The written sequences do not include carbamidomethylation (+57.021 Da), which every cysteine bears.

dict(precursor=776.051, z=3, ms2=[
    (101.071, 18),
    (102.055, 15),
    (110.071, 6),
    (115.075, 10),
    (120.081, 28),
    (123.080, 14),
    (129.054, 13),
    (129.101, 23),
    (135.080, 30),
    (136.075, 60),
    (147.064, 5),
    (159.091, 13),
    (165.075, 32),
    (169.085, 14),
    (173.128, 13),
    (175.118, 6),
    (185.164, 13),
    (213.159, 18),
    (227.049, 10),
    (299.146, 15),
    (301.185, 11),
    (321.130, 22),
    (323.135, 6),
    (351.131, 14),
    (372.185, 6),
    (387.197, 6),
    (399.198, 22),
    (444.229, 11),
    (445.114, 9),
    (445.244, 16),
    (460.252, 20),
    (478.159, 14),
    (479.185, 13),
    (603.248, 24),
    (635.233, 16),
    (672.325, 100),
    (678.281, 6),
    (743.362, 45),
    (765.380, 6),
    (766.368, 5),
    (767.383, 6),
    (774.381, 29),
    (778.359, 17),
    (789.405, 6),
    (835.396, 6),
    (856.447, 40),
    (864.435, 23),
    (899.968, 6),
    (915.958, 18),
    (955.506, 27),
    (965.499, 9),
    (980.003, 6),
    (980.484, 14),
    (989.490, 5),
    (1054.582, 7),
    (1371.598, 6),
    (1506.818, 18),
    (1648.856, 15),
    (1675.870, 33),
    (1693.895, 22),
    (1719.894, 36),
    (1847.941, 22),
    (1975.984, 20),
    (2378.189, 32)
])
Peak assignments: y1 175.12, y4 460.25, y6 672.33, y7 743.36, y7²⁺ 372.19, y8 856.45, y9 955.51, y10 1054.58, y15²⁺ 789.41, y16 1648.86, y17 1719.89, y18 1847.94, y19 1975.98, b3 351.13, b4 479.19, b6 678.28, y18-NH3²⁺ 915.96, y19-NH3²⁺ 980.00, a3 323.14, int(LV-CO) 185.16, int(LV) 213.16, int(QQAA) 399.20, imm Q 101.07, imm E 102.06, imm H 110.07, imm Y 136.08
Potential peptides:
- (carb)-SGYQQAASEHGLVVIAPDTSPR, probable
Chemical formula: C99H156N30O35 | Cleavages seen: 12 of 21 | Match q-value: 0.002 | Protein: S-formylglutathione hydrolase (Esd, Q9R0P3) | Location: 65-86

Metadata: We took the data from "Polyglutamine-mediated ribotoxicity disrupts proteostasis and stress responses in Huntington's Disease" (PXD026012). Organisms in this study: Homo sapiens and Mus musculus. Experimental condition: method: HCD, Orbitrap MS/MS peak list (MaxQuant). The proteins had been digested by trypsin. The peak lists were processed by MaxQuant, which moves fragments of known charge to their 1+ m/z.